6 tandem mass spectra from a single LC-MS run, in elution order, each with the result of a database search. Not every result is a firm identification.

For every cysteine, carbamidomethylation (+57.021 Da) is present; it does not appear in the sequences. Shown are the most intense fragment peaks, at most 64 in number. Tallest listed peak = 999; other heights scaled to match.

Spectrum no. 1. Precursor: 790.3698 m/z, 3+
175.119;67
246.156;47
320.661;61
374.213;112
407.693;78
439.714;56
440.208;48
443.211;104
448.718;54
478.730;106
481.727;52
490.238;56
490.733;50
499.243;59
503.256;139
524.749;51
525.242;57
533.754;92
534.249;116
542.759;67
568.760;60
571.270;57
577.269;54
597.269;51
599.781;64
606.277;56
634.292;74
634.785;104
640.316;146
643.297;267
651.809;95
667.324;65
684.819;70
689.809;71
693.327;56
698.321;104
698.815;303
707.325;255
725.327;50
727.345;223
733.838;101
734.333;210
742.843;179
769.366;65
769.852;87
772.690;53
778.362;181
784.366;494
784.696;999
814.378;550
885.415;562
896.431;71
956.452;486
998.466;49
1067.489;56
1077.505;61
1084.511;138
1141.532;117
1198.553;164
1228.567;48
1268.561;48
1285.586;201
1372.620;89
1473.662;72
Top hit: QSGTRHTQTSSGGQAASSHEQAR
Estimated probability: 0.99
Calculated monoisotopic mass: 2368.0864 Da
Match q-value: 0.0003
Peaks accounted for:
784.696 → prec-NH3 3+
885.415 → y8
814.378 → y7
784.366 → prec-H2O 3+
956.452 → y9
698.815 → b14-NH3 2+
643.297 → b13 2+
707.325 → b14 2+
727.345 → y6
734.333 → b15-NH3 2+
1285.586 → b13
778.362 → b16 2+
742.843 → b15 2+
1198.553 → y12
640.316 → y5
503.256 → y4
1084.511 → b10
1141.532 → y11
534.249 → b10-NH3 2+
374.213 → y3
478.730 → y9 2+
443.211 → y8 2+
698.321 → b14-H2O 2+
634.785 → b13-NH3 2+
733.838 → b15-H2O 2+
533.754 → b10-H2O 2+
1372.620 → y14
769.852 → b16-NH3 2+
407.693 → y7 2+
634.292 → b13-H2O 2+
1473.662 → y15
896.431 → b8
175.119 → y1
542.759 → b10 2+
667.324 → b6
599.781 → y12 2+
320.661 → y5 2+
1077.505 → y21 2+
499.243 → b9 2+
571.270 → y11 2+
606.277 → b12-NH3 2+
1067.489 → b10-NH3
439.714 → b8-H2O 2+
490.238 → b9-H2O 2+
448.718 → b8 2+
577.269 → b11-H2O 2+
490.733 → b9-NH3 2+
1228.567 → b12
440.208 → b8-NH3 2+
1268.561 → b13-NH3
246.156 → y2

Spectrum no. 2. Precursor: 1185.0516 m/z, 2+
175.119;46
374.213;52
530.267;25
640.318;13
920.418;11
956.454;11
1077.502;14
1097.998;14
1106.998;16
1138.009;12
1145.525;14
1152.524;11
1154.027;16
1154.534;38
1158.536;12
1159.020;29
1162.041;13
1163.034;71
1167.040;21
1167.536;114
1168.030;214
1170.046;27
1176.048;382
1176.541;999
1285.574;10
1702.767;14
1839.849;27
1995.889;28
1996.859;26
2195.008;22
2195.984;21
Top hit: QSGTRHTQTSSGGQAASSHEQAR
Estimated probability: 0.90
Calculated monoisotopic mass: 2368.0864 Da
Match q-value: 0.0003
Peaks accounted for:
1176.541 → prec-NH3 2+
1176.048 → prec-H2O 2+
374.213 → y3
175.119 → y1
1154.534 → b11-NH3
1995.889 → b20
1839.849 → y18
530.267 → b5
2195.008 → b22
1702.767 → y17
1097.998 → b22 2+
1077.502 → y21 2+
640.318 → y5
956.454 → y9
920.418 → y18 2+
1285.574 → b13

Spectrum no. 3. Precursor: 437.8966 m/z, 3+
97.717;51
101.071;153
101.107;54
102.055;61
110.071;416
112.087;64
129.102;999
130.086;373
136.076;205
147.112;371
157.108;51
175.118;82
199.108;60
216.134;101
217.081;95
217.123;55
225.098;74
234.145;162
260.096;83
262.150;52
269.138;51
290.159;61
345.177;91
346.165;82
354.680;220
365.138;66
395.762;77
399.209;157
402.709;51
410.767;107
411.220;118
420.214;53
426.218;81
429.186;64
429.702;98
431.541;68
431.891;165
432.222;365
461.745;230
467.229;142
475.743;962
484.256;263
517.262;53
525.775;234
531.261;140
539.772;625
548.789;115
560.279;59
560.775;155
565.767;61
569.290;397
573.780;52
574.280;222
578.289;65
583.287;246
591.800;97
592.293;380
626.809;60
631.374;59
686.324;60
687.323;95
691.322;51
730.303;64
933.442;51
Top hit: RHREELEQSK
Estimated probability: 0.99
Calculated monoisotopic mass: 1310.6691 Da
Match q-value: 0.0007
Peaks accounted for:
129.102 → y1-H2O
475.743 → b7 2+
539.772 → b8 2+
110.071 → immonium H
569.290 → y9-H2O 2+
130.086 → y1-NH3
147.112 → y1
432.222 → prec-NH3 3+
583.287 → b9 2+
574.280 → b9-H2O 2+
354.680 → b5 2+
431.891 → prec-H2O 3+
234.145 → y2
101.071 → immonium Q
467.229 → b7-NH3 2+
531.261 → b8-NH3 2+
411.220 → b6 2+
216.134 → y2-H2O
345.177 → y3-NH3
346.165 → b5-NH3 2+
578.289 → y9 2+
112.087 → immonium R-NH3
290.159 → b4 2+
102.055 → immonium E
217.123 → b3-NH3 2+
101.107 → immonium K
691.322 → b5-NH3
402.709 → b6-NH3 2+

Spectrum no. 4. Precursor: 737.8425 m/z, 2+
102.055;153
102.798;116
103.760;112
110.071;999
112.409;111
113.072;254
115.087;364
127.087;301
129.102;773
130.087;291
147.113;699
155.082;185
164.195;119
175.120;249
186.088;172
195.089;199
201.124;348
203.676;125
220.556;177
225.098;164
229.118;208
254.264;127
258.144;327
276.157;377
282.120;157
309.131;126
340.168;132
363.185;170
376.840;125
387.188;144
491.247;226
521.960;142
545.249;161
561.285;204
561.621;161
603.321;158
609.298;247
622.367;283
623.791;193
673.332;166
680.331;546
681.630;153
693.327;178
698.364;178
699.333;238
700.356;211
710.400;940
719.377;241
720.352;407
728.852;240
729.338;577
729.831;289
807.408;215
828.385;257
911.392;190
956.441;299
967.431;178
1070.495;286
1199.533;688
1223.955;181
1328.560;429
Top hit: DLQARDEQNEEK
Estimated probability: 0.95
Calculated monoisotopic mass: 1473.6696 Da
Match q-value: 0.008
Peaks accounted for:
129.102 → y1-H2O
147.113 → y1
1199.533 → b10
729.338 → prec-NH3 2+
680.331 → y11 2+
1328.560 → b11
276.157 → y2
201.124 → a2
258.144 → y2-H2O
956.441 → b8
130.087 → y1-NH3
1070.495 → b9
828.385 → b7
699.333 → b6
229.118 → b2
623.791 → y10 2+
102.055 → immonium E
387.188 → y3-H2O

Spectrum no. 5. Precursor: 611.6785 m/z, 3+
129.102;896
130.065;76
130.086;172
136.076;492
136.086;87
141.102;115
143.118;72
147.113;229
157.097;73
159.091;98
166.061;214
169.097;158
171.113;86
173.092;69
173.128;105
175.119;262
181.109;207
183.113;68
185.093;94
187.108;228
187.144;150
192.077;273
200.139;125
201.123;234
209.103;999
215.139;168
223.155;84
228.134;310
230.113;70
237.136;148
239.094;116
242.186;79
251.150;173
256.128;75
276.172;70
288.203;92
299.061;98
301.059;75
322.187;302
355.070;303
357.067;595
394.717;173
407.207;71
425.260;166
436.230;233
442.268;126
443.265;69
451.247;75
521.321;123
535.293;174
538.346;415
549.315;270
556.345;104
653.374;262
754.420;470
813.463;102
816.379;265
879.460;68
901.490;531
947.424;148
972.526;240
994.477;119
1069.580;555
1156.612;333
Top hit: AHLNIKSPAFTDLHLR
Estimated probability: 0.99
Calculated monoisotopic mass: 1832.0057 Da
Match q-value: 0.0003
Peaks accounted for:
209.103 → b2
1069.580 → y9
901.490 → y7
754.420 → y6
538.346 → y4
1156.612 → y10
228.134 → int. LN
322.187 → b3
549.315 → b5
175.119 → y1
653.374 → y5
972.526 → y8
436.230 → b4
181.109 → a2
535.293 → y9 2+
251.150 → int. HL
425.260 → y3
169.097 → int. PA
200.139 → int. LN-CO
521.321 → y4-NH3
141.102 → int. PA-CO
185.093 → int. SP
288.203 → y2
223.155 → int. HL-CO
242.186 → int. IK
256.128 → int. SPA
451.247 → y7 2+
157.097 → int. SP-CO

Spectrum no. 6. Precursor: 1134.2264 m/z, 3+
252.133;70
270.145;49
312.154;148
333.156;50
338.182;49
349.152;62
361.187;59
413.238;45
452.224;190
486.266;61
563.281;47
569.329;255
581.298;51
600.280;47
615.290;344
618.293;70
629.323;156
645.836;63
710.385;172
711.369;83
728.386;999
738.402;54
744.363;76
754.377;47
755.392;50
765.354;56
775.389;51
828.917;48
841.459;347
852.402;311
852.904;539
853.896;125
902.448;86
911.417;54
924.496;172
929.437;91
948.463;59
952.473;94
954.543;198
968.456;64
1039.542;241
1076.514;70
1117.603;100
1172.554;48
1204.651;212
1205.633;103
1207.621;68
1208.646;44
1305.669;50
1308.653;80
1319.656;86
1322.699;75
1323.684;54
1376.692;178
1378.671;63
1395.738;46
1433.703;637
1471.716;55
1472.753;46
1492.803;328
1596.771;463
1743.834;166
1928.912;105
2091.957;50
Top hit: unassigned

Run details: The specimen is from Homo sapiens. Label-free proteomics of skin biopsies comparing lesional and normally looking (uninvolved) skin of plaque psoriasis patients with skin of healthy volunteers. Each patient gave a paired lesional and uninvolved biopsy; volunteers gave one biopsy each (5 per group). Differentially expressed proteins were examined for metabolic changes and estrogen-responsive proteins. Sample details: material: healthy skin; clinical group: healthy volunteer. Digestion of the proteins employed trypsin. The peptide ions were fragmented by HCD; the mass spectrometer was Q Exactive.